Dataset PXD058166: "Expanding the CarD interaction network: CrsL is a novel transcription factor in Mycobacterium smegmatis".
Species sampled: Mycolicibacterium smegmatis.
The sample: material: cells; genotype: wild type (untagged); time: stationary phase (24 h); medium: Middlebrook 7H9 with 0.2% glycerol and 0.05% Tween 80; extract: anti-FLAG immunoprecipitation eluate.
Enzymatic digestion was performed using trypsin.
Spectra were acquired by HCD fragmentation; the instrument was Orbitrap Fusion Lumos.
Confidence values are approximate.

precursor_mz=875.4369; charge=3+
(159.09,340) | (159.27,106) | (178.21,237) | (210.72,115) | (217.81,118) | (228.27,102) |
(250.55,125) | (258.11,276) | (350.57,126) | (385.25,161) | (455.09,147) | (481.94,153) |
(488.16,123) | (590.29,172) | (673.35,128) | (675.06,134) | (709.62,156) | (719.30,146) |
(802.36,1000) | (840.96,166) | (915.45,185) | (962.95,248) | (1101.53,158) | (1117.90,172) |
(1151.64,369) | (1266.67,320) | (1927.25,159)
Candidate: ALSVVTEPPVEGSWAWLPDEAAGSR
P(correct): 90%
Formula: C118H178N30O38 | Share of listed intensity explained: 43% | Bonds covered: 6 of 24 | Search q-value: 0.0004 | Source protein: Lipoprotein lprQ (MSMEI_0907, I7FXB2) | Location: 192-216 | Species: Mycolicibacterium smegmatis | Measured neutral mass: 2623.289 Da | Order taken from the database: A1-E7, P8-S13, W14-A15, P18-D19, E20-R25
Fragment matches: 590.29 is y6, 802.36 is y8, 915.45 is y9, 1101.53 is y10, 962.95 is y18^2+, 1266.67 is b13, 159.09 is Imm-W